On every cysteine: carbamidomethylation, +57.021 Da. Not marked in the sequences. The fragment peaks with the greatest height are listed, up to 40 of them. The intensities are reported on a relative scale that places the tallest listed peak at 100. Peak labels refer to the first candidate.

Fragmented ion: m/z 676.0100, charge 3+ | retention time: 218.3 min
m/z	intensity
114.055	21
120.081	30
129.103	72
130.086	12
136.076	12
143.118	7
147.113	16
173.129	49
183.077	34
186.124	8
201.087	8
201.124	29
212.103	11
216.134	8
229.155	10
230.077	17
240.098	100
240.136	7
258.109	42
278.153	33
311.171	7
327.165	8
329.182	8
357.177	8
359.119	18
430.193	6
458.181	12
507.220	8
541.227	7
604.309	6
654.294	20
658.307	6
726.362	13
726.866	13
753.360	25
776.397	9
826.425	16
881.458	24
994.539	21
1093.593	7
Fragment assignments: 120.081 [immonium F] | 129.103 [y1-H2O] | 130.086 [y1-NH3] | 147.113 [y1] | 278.153 [y2] | 507.220 [y4] | 654.294 [y5] | 753.360 [y6] | 881.458 [y7] | 994.539 [y8] | 1093.593 [y9]
Top candidate: [Acetyl]-M[Oxidation]ASGVAVSDGVIKVFNDMK (90%)
PTMs: acetylation on the N-terminus and oxidation on M1
Theoretical neutral mass: 2024.9911 Da
Mass error: +8.4 ppm
Matched intensity: 35%
From protein: Cofilin-1 (CFL1, P23528)
Protein's organism: Homo sapiens
Observed mass: 2025.008 Da
Order not shown by the fragments: M1-G10, N16-D17

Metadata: Sample origin: Homo sapiens. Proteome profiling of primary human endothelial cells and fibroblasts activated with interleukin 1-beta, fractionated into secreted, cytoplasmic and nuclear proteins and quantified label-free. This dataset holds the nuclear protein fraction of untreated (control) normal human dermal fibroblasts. Conditions of this sample: material: primary fibroblasts; treatment: untreated control; extract: nuclear protein fraction; method: LC-MS/MS Q Exactive, data-dependent, label-free. enzyme=trypsin. Fragmentation was done with HCD.